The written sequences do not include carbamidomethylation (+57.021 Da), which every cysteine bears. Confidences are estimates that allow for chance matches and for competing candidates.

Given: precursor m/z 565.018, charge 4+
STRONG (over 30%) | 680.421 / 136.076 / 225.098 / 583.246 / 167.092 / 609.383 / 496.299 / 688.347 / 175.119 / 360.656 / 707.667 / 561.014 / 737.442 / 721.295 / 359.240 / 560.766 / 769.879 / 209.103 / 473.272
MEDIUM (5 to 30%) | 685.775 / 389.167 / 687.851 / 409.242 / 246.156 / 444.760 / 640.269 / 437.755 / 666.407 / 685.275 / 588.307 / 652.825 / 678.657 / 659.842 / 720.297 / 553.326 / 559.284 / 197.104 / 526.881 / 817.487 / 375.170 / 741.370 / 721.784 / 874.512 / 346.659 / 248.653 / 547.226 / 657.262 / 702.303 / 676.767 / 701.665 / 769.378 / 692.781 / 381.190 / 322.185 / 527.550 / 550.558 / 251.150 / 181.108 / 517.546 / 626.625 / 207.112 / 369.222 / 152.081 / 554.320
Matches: no confident match
Neutral mass: 2256.043 Da

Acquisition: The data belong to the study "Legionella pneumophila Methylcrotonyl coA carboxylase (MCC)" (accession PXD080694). The study covers Legionella pneumophila subsp. pneumophila and Legionella pneumophila subsp. pneumophila str. Philadelphia 1. The sample: strain: Philadelphia 1 (ATCC 33152); extract: StrepXT affinity purification, SDS-PAGE gel band. Proteolysis was carried out with trypsin. Spectra were acquired on Orbitrap Exploris 240.